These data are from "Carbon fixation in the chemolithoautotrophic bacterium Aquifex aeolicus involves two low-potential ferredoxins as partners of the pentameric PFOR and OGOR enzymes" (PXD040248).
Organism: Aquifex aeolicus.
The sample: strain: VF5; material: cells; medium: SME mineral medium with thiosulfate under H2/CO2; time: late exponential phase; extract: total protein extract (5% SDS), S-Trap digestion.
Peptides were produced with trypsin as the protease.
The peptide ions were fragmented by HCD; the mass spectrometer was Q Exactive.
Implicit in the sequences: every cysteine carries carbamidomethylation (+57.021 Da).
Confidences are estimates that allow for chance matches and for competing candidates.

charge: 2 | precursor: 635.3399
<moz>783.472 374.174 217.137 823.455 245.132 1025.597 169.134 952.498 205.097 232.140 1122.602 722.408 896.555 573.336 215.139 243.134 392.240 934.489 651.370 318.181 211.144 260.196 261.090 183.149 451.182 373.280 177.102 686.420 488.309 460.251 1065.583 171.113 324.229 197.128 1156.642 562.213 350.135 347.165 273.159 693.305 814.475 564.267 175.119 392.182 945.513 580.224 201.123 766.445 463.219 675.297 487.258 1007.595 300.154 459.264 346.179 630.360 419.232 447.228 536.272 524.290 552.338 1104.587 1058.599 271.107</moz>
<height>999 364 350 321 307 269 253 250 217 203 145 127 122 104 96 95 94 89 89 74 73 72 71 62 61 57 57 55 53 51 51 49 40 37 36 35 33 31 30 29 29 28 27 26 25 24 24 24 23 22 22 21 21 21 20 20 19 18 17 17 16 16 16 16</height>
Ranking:
#1 FGLETAYDILK (prob. 99%)
Formula: C60H92N12O18
Calculated monoisotopic mass: 1268.6653 Da
Mass error: -0.0 ppm
Bond coverage: 9 of 10
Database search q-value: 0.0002
Source protein: DNA-directed RNA polymerase subunit beta (rpoB, O67762)
Residues: 243-253
Cleavage: one end was not made by the enzyme
Order not shown by the fragments: L10-K11
Marked peaks: y7 823.455 | y8 952.498 | b2 205.097 | y10 1122.602 | y6 722.408 | y8-18 934.489 | y5 651.370 | b3 318.181 | y2 260.196 | int TAYD 451.182 | y3 373.280 | a2 177.102 | y4 488.309 | y9 1065.583 | int AYD 350.135 | int YDI 392.182 | int AYDI 463.219 | int GLE 300.154 | b4 447.228 | y9-18^2+ 524.290 | y10-18 1104.587